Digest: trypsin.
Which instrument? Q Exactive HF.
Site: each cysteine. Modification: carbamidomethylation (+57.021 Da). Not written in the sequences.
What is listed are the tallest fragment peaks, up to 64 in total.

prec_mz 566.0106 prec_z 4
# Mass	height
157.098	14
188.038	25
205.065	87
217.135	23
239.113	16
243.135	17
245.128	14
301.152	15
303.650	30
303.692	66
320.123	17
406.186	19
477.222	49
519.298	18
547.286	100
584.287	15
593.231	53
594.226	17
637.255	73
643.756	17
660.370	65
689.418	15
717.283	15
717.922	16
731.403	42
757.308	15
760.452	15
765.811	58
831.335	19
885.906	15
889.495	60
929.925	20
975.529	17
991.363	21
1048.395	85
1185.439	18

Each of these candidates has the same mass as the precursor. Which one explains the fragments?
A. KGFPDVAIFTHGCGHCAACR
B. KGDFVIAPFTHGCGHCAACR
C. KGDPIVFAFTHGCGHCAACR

Candidate B.

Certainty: 0.99
Assigned peaks: y3 (406.186); y4 (477.222); y4++ (239.113); y5 (637.255); y7 (831.335); y8 (991.363); y9 (1048.395); y10 (1185.439); y10++ (593.231); y11++ (643.756); y12++ (717.283); y13++ (765.811); b3 (301.152); b5 (547.286); b6 (660.370); b7 (731.403); b9 (975.529); int. PF-CO (217.135); int. PF (245.128); int. GDF (320.123)